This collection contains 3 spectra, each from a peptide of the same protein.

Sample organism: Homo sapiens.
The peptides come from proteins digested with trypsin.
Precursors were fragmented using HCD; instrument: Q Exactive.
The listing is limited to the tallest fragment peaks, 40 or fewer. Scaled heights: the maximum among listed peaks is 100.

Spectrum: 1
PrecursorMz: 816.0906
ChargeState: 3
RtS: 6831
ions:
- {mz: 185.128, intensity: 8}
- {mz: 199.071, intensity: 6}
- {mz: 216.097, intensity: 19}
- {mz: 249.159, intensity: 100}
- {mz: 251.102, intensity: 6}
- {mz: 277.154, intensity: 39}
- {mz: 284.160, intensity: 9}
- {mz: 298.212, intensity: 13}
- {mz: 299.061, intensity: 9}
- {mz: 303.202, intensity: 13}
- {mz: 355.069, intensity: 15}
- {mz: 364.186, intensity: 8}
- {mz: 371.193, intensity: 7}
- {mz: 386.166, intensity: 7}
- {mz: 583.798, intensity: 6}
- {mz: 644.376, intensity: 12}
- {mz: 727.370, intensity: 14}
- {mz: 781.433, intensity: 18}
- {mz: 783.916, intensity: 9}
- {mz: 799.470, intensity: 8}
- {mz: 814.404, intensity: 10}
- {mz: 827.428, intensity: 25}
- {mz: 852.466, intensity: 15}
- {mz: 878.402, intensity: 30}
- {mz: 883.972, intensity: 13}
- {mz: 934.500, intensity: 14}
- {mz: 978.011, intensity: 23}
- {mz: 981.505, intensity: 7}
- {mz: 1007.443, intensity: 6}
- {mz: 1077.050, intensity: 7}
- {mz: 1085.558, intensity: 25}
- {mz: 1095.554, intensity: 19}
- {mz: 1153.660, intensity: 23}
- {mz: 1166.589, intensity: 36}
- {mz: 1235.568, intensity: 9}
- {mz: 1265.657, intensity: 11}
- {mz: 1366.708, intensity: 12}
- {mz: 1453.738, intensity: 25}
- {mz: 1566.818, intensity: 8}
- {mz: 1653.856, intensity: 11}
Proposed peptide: IYSQSTLSLSTVANEAHNNLGVK
ID confidence: 99%
Alternatives: nothing close
What each peak is:
216.097,SQ internal
249.159,a2
251.102,YS internal
277.154,b2
303.202,y3
364.186,b3
386.166,ANEA internal
583.798,y11^2
644.376,y6
727.370,y14^2
781.433,y7
783.916,y15^2
827.428,y16^2
852.466,y8
883.972,y17^2
934.500,y18^2
978.011,y19^2
981.505,y9
1077.050,y21-NH3^2
1085.558,y21^2
1095.554,y10
1166.589,y11
1265.657,y12
1366.708,y13
1453.738,y14
1566.818,y15
1653.856,y16

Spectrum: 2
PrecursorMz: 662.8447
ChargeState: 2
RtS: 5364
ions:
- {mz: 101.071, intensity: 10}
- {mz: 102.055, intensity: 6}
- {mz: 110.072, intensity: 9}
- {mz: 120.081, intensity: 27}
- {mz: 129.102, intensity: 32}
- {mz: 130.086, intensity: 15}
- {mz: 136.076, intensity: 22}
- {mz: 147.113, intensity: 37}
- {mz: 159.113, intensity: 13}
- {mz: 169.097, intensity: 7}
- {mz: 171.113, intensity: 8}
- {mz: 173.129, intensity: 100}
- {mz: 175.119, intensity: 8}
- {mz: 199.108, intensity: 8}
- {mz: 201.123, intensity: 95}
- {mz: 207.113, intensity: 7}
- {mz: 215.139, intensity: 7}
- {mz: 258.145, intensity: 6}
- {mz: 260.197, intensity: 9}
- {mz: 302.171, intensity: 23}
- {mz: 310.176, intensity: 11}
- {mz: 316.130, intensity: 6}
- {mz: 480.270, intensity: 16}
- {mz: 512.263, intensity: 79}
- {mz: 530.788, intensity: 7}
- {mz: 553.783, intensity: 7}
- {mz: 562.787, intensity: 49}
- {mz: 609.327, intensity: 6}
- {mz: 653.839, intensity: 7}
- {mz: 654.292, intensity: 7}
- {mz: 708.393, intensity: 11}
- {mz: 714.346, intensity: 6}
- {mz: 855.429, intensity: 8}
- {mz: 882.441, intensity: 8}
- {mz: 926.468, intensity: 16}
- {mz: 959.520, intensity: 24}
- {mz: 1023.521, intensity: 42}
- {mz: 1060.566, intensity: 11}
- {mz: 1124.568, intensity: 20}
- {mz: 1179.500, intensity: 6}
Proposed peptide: TVTPAM[Oxidation]VEGIYK
ID confidence: 99%
Alternatives: nothing close
What each peak is:
102.055,Imm-E
129.102,y1-H2O
130.086,y1-NH3
136.076,Imm-Y
147.113,y1
169.097,PA internal
171.113,GI internal
173.129,a2
199.108,TP internal
201.123,b2
302.171,b3
310.176,y2
316.130,PAM[Oxidation] internal
512.263,y9^2
530.788,y10-CH4SO^2
553.783,y10-H2O^2
562.787,y10^2
609.327,y5
653.839,precursor-H2O^2
708.393,y6
855.429,y7
926.468,y8
959.520,y9-CH4SO
1023.521,y9
1060.566,y10-CH4SO
1124.568,y10

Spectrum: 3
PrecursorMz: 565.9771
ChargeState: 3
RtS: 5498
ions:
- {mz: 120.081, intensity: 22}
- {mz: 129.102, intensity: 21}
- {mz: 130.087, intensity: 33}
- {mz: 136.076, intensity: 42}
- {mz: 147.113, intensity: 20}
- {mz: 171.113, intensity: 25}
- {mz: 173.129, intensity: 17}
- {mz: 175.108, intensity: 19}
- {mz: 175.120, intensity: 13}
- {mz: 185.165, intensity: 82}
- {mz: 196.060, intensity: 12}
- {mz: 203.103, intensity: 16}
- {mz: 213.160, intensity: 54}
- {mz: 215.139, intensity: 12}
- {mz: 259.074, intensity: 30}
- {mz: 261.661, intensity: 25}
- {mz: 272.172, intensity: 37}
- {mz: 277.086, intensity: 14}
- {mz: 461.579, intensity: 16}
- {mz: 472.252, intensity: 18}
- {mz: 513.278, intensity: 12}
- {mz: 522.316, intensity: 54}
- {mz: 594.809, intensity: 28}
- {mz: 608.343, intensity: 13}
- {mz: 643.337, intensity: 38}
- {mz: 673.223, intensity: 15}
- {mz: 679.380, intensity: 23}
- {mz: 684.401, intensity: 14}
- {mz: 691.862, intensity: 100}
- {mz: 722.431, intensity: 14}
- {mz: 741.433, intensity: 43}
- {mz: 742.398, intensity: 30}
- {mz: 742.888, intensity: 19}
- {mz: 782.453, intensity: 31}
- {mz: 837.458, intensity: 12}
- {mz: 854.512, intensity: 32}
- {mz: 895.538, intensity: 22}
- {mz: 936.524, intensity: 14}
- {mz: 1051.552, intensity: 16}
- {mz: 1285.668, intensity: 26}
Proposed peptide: VLTPPHDVDSLPHLR
ID confidence: 99%
Alternatives: nothing close
What each peak is:
175.120,y1
185.165,a2
213.160,b2
215.139,LT internal
261.661,y4^2
461.579,y12^3
522.316,y4
594.809,y10^2
643.337,y11^2
691.862,y12^2
722.431,y6
837.458,y7
936.524,y8
1051.552,y9
1285.668,y11

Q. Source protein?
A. Calmodulin-regulated spectrin-associated protein 3 (CAMSAP3, Q9P1Y5).

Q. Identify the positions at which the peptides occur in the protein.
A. VLTPPHDVDSLPHLR (797-811), IYSQSTLSLSTVANEAHNNLGVK (1044-1066), TVTPAMVEGIYK (1192-1203).

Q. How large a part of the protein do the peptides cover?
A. The protein has 1249 residues and they cover 50 of them (4%).